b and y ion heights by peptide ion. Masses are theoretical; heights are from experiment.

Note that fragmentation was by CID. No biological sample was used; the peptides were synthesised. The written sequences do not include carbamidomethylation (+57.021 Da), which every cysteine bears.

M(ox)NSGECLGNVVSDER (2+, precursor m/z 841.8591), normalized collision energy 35
262.086: 3% "b2+", 304.162: 40% "y2+", 349.118: 4% "b3+",
406.139: 1% "b4+", 419.188: 12% "y3+", 438.215: 1% "y8++",
506.221: 83% "y4+", 535.182: 10% "b5+", 574.772: 1% "y10++",
605.289: 81% "y5+", 639.293: 1% "y11++", 667.804: 3% "y12++",
695.212: 6% "b6+", 704.357: 24% "y6+", 711.320: 5% "y13++",
768.341: 2% "y14++", 808.296: 15% "b7+", 818.400: 23% "y7+",
865.318: 3% "b8+", 875.422: 100% "y8+", 979.361: 12% "b9+",
988.506: 29% "y9+", 1078.429: 30% "b10+", 1148.536: 36% "y10+",
1177.498: 36% "b11+", 1264.530: 7% "b12+", 1277.579: 8% "y11+",
1334.600: 23% "y12+", 1379.557: 12% "b13+", 1421.633: 17% "y13+",
1508.599: 7% "b14+", 1535.675: 1% "y14+"

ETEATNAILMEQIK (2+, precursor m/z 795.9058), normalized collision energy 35
231.098: 1% "b2+", 260.197: 4% "y2+", 360.140: 3% "b3+",
388.255: 9% "y3+", 431.177: 5% "b4+", 473.276: 2% "y8++",
517.298: 49% "y4+", 530.297: 1% "y9++", 532.225: 4% "b5+",
580.821: 2% "y10++", 616.339: 3% "y11++", 646.268: 5% "b6+",
648.339: 62% "y5+", 680.861: 11% "y12++", 717.305: 14% "b7+",
731.385: 5% "y13++", 761.423: 100% "y6+", 830.389: 18% "b8+",
874.507: 53% "y7+", 943.473: 21% "b9+", 945.544: 30% "y8+",
1059.587: 34% "y9+", 1074.514: 20% "b10+", 1160.634: 25% "y10+",
1203.556: 11% "b11+", 1231.672: 15% "y11+", 1331.615: 4% "b12+",
1360.714: 4% "y12+", 1444.699: 12% "b13+", 1461.762: 1% "y13+"

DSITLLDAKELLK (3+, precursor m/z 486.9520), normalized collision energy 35
147.113: 1% "y1+", 187.144: 1% "y3++", 203.066: 6% "b2+",
260.197: 1% "y2+", 316.150: 3% "b3+", 351.231: 6% "y6++",
373.281: 1% "y3+", 408.745: 2% "y7++", 417.198: 2% "b4+",
465.287: 9% "y8++", 502.324: 1% "y4+", 521.829: 14% "y9++",
530.282: 1% "b5+", 572.353: 100% "y10++", 600.330: 1% "b11++",
628.895: 57% "y11++", 643.366: 2% "b6+", 672.411: 2% "y12++",
701.456: 1% "y6+", 758.393: 1% "b7+", 816.483: 1% "y7+",
829.430: 1% "b8+", 929.567: 1% "y8+", 1086.568: 1% "b10+",
1199.652: 1% "b11+"

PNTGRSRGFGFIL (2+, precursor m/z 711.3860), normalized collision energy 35
212.103: 8% "b2+", 245.186: 10% "y2+", 307.156: 5% "b6++",
313.151: 9% "b3+", 370.172: 8% "b4+", 385.207: 13% "b7++",
392.254: 1% "y3+", 405.237: 5% "y7++", 413.718: 12% "b8++",
449.276: 3% "y4+", 487.252: 7% "b9++", 515.763: 27% "b10++",
526.273: 26% "b5+", 555.314: 15% "y10++", 589.297: 66% "b11++",
596.344: 5% "y5+", 605.838: 51% "y11++", 613.305: 13% "b6+",
645.839: 100% "b12++", 653.366: 10% "y6+", 662.860: 31% "y12++",
769.406: 29% "b7+", 809.467: 25% "y7+", 826.428: 5% "b8+",
896.499: 52% "y8+", 973.496: 2% "b9+", 1030.518: 3% "b10+",
1052.600: 1% "y9+", 1109.621: 2% "y10+", 1177.586: 4% "b11+",
1210.669: 3% "y11+", 1290.670: 4% "b12+", 1324.712: 1% "y12+"

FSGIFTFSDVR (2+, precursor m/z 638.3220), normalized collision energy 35
235.108: 4% "b2+", 274.187: 26% "y2+", 292.129: 6% "b3+",
312.161: 1% "y5++", 362.685: 1% "y6++", 389.214: 4% "y3+",
405.213: 15% "b4+", 436.219: 1% "y7++", 476.246: 10% "y4+",
492.761: 1% "y8++", 521.272: 2% "y9++", 552.282: 11% "b5+",
564.788: 2% "y10++", 623.315: 19% "y5+", 653.329: 3% "b6+",
724.362: 35% "y6+", 800.398: 4% "b7+", 871.431: 100% "y7+",
887.430: 1% "b8+", 984.515: 7% "y8+", 1002.457: 12% "b9+",
1041.536: 15% "y9+", 1101.525: 1% "b10+", 1128.568: 2% "y10+"

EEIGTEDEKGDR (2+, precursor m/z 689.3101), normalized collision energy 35
259.092: 10% "b2+", 290.146: 1% "y2+", 347.167: 12% "y3+",
360.170: 1% "y6++", 372.177: 2% "b3+", 424.691: 2% "y7++",
429.198: 1% "b4+", 475.215: 20% "y8++", 475.262: 20% "y4+",
503.725: 20% "y9++", 516.230: 5% "b9++", 530.246: 1% "b5+",
544.741: 1% "b10++", 560.267: 100% "y10++", 602.254: 1% "b11++",
604.305: 29% "y5+", 624.789: 15% "y11++", 659.288: 4% "b6+",
719.332: 23% "y6+", 774.315: 5% "b7+", 848.374: 21% "y7+",
903.358: 3% "b8+", 949.422: 13% "y8+", 1006.444: 46% "y9+",
1031.453: 2% "b9+", 1088.474: 1% "b10+", 1119.528: 9% "y10+",
1203.501: 11% "b11+", 1248.570: 1% "y11+"

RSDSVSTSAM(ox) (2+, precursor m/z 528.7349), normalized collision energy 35
166.053: 28% "y1+", 237.090: 13% "y2+", 244.140: 6% "b2+",
273.138: 1% "b5++", 324.122: 23% "y3+", 359.167: 7% "b3+",
367.177: 4% "b7++", 410.693: 5% "b8++", 425.170: 28% "y4+",
446.199: 24% "b4+", 446.212: 24% "b9++", 512.202: 81% "y5+",
545.268: 86% "b5+", 611.271: 8% "y6+", 632.300: 29% "b6+",
698.303: 4% "y7+", 733.348: 49% "b7+", 813.329: 9% "y8+",
820.380: 35% "b8+", 891.417: 100% "b9+", 900.362: 2% "y9+"

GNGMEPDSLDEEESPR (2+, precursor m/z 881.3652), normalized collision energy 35
272.172: 1% "y2+", 359.204: 5% "y3+", 360.134: 1% "b4+",
487.725: 1% "y8++", 488.246: 3% "y4+", 489.176: 5% "b5+",
531.241: 1% "y9++", 586.229: 1% "b6+", 588.754: 1% "y10++",
617.289: 6% "y5+", 637.281: 10% "y11++", 701.802: 5% "y12++",
746.332: 6% "y6+", 767.322: 2% "y13++", 788.288: 1% "b8+",
795.833: 5% "y14++", 852.854: 1% "y15++", 861.358: 16% "y7+",
901.372: 2% "b9+", 974.443: 5% "y8+", 1016.399: 3% "b10+",
1061.475: 8% "y9+", 1145.442: 2% "b11+", 1176.501: 3% "y10+",
1273.554: 100% "y11+", 1274.484: 15% "b12+", 1402.597: 10% "y12+",
1403.527: 6% "b13+", 1490.559: 3% "b14+", 1533.637: 1% "y13+",
1587.612: 1% "b15+", 1590.659: 1% "y14+"

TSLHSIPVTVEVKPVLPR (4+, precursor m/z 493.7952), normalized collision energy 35
175.119: 1% "y1+", 189.087: 1% "b2+", 193.132: 1% "y3++",
220.119: 1% "b4++", 263.635: 1% "b5++", 270.185: 1% "y7+++",
272.172: 2% "y2+", 291.192: 3% "y5++", 302.171: 10% "b3+",
320.177: 17% "b6++", 346.222: 8% "y9+++", 355.240: 3% "y6++",
368.703: 10% "b7++", 379.905: 16% "y10+++", 385.256: 1% "y3+",
404.774: 20% "y7++", 418.237: 13% "b8++", 464.601: 1% "b13+++",
469.295: 24% "y8++", 484.324: 1% "y4+", 518.829: 20% "y9++",
526.262: 2% "b5+", 557.670: 1% "y15+++", 567.670: 1% "b16+++",
569.353: 83% "y10++", 581.377: 5% "y5+", 582.817: 3% "b11++",
595.365: 18% "y16+++", 618.887: 13% "y11++", 632.351: 1% "b12++",
639.346: 25% "b6+", 667.414: 100% "y12++", 709.472: 1% "y6+",
723.956: 1% "y13++", 736.399: 1% "b7+", 767.472: 1% "y14++",
794.459: 1% "b15++", 808.540: 1% "y7+", 835.467: 6% "b8+",
892.543: 1% "y16++", 936.515: 1% "b9+", 937.583: 1% "y8+",
1035.583: 1% "b10+", 1036.651: 1% "y9+", 1164.626: 1% "b11+",
1263.694: 1% "b12+"

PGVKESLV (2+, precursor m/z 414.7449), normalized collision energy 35
118.086: 3% "y1+", 155.081: 15% "b2+", 231.170: 8% "y2+",
254.150: 12% "b3+", 256.147: 4% "b5++", 288.174: 1% "y5++",
299.663: 3% "b6++", 318.202: 3% "y3+", 356.205: 89% "b7++",
366.219: 1% "y7++", 382.245: 17% "b4+", 447.245: 3% "y4+",
511.287: 17% "b5+", 575.340: 19% "y5+", 598.320: 12% "b6+",
674.408: 18% "y6+", 711.404: 100% "b7+", 731.430: 36% "y7+"

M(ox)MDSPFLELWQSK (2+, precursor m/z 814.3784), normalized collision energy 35
234.145: 2% "y2+", 279.083: 12% "b2+", 362.203: 11% "y3+",
394.110: 18% "b3+", 395.708: 2% "y6++", 452.250: 4% "y7++",
481.142: 31% "b4+", 525.785: 5% "y8++", 548.283: 51% "y4+",
574.311: 7% "y9++", 578.195: 7% "b5+", 617.827: 13% "y10++",
661.367: 71% "y5+", 675.340: 5% "y11++", 725.263: 15% "b6+",
790.409: 87% "y6+", 838.347: 11% "b7+", 903.493: 25% "y7+",
967.390: 30% "b8+", 1050.562: 3% "y8+", 1080.474: 21% "b9+",
1147.615: 100% "y9+", 1234.647: 35% "y10+", 1266.553: 26% "b10+",
1349.674: 19% "y11+", 1394.612: 16% "b11+", 1481.644: 22% "b12+"

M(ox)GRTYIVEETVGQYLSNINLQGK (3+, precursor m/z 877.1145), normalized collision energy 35
313.142: 1% "b5++", 332.193: 11% "y3+", 361.165: 2% "b3+",
393.727: 1% "y7++", 419.218: 1% "b7++", 437.243: 1% "y8++",
445.277: 9% "y4+", 462.213: 1% "b4+", 483.739: 1% "b8++",
548.261: 1% "b9++", 559.320: 31% "y5+", 575.317: 4% "y10++",
598.784: 3% "b10++", 625.276: 2% "b5+", 639.346: 16% "y11++",
648.319: 6% "b11++", 667.857: 6% "y12++", 672.404: 12% "y6+",
676.829: 3% "b12++", 717.391: 4% "y13++", 738.360: 8% "b6+",
740.859: 14% "b13++", 767.915: 8% "y14++", 786.447: 25% "y7+",
822.390: 46% "b14++", 832.436: 12% "y15++", 837.429: 9% "b7+",
896.957: 2% "y16++", 922.448: 15% "b16++", 966.471: 5% "b8+",
979.470: 16% "b17++", 986.563: 23% "y9+", 1036.012: 66% "b18++",
1084.565: 6% "y19++", 1093.033: 32% "b19++", 1095.514: 6% "b9+",
1135.089: 2% "y20++", 1149.575: 92% "b20++", 1149.626: 92% "y10+",
1196.562: 5% "b10+", 1213.140: 1% "y21++", 1213.605: 100% "b21++",
1242.115: 12% "b22++", 1277.685: 2% "y11+", 1295.630: 11% "b11+",
1334.706: 16% "y12+", 1352.651: 2% "b12+", 1433.775: 1% "y13+",
1480.710: 2% "b13+", 1643.773: 1% "b14+", 1663.865: 1% "y15+",
1756.857: 1% "b15+", 1957.932: 1% "b17+"

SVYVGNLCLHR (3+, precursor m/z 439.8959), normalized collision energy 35
175.119: 1% "y1+", 187.108: 14% "b2+", 213.135: 1% "y3++",
312.178: 1% "y2+", 350.171: 4% "b3+", 406.713: 1% "y6++",
425.262: 1% "y3+", 435.224: 1% "y7++", 449.239: 1% "b4+",
484.758: 6% "y8++", 506.261: 1% "b5+", 566.290: 100% "y9++",
572.284: 1% "b10++", 585.293: 1% "y4+", 615.824: 1% "y10++",
620.304: 1% "b6+", 698.377: 1% "y5+", 733.388: 1% "b7+",
869.441: 1% "y7+"

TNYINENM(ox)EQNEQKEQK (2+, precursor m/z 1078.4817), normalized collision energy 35
379.161: 66% "b3+", 404.214: 23% "y3+", 492.245: 15% "b4+",
516.259: 6% "y8++", 532.309: 44% "y4+", 606.288: 13% "b5+",
654.298: 3% "y10++", 660.367: 43% "y5+", 711.320: 10% "y11++",
735.331: 32% "b6+", 775.841: 11% "y12++", 789.410: 37% "y6+",
832.863: 63% "y13++", 849.374: 23% "b7+", 889.405: 68% "y14++",
903.453: 79% "y7+", 941.400: 14% "b15++", 970.936: 100% "y15++",
996.409: 44% "b8+", 1005.429: 32% "b16++", 1031.512: 58% "y8+",
1125.452: 19% "b9+", 1160.554: 48% "y9+", 1253.510: 14% "b10+",
1307.590: 28% "y10+", 1367.553: 14% "b11+", 1421.633: 79% "y11+",
1496.596: 33% "b12+", 1550.675: 40% "y12+", 1624.654: 10% "b13+",
1664.718: 70% "y13+", 1752.749: 21% "b14+", 1777.802: 4% "y14+",
1881.792: 31% "b15+", 1940.865: 3% "y15+"